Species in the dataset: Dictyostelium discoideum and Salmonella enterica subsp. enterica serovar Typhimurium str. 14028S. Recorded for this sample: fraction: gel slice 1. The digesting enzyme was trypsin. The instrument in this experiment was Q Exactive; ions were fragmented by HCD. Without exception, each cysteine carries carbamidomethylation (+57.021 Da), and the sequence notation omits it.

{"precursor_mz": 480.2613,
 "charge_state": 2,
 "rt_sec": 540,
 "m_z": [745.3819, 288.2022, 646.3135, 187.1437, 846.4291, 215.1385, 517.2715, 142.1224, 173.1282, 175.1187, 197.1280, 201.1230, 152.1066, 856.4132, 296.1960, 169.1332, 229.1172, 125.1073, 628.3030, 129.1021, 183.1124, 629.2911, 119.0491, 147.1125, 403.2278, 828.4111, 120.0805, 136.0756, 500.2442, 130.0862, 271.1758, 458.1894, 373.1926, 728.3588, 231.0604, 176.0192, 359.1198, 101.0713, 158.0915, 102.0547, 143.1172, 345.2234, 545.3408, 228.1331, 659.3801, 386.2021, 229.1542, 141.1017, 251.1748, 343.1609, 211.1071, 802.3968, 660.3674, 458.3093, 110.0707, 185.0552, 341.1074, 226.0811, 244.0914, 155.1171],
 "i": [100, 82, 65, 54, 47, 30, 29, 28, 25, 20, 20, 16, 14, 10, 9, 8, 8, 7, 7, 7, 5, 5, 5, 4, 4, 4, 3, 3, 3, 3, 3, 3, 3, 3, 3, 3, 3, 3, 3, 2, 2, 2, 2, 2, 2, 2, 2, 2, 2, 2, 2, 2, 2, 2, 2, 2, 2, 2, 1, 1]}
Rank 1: LTVENDLR
Conf.: confident
Modifications: none
Calculated monoisotopic mass: 958.5084 Da
Intensity explained: 82%
Protein match: Myosin-2 heavy chain (mhcA, P08799)
Residues: 2059-2066
Organism: Dictyostelium discoideum
Stretches of unproven order: none
Interpreted peaks:
m/z 745.3819: y6
m/z 288.2022: y2
m/z 646.3135: y5
m/z 187.1437: a2
m/z 846.4291: y7
m/z 215.1385: b2
m/z 517.2715: y4
m/z 173.1282: internal-TV-CO
m/z 175.1187: y1
m/z 197.1280: b2-H2O
m/z 201.1230: internal-TV
m/z 296.1960: b3-H2O
m/z 229.1172: internal-VE
m/z 628.3030: y5-H2O
m/z 183.1124: internal-TV-H2O
m/z 629.2911: y5-NH3
m/z 403.2278: y3
m/z 828.4111: y7-H2O
m/z 500.2442: y4-NH3
m/z 271.1758: y2-NH3
m/z 458.1894: internal-VEND
m/z 373.1926: y6(2+)
m/z 728.3588: y6-NH3
m/z 359.1198: internal-END
m/z 158.0915: y1-NH3
m/z 102.0547: imm(E)
m/z 386.2021: y3-NH3
m/z 343.1609: internal-VEN
m/z 211.1071: internal-VE-H2O
m/z 341.1074: internal-END-H2O
m/z 226.0811: internal-EN-H2O
m/z 244.0914: internal-EN